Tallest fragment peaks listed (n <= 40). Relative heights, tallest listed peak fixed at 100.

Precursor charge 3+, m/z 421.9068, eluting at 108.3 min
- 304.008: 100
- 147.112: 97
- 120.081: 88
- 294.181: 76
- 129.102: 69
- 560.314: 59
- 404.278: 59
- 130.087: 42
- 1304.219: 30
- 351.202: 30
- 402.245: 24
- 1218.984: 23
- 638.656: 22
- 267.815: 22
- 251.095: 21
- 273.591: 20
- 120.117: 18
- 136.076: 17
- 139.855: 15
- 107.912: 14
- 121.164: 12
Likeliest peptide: KKYEQEVALR
Probability: 0.60
Next best: ASVYALVSALNR [0.15]
The evidence is split between these peptides.
Precursor neutral mass: 1262.699 Da
Peak assignments, assuming the first: 129.10 [b2++], 136.08 [imm(Y)], 294.18 [y5++], 402.25 [b3-H2O]

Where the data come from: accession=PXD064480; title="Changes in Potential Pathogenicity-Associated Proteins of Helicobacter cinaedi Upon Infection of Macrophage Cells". The sample material stems from Helicobacter cinaedi CCUG 18818 = ATCC BAA-847. Peptides were produced with trypsin as the protease. Acquisition instrument: Q Exactive HF.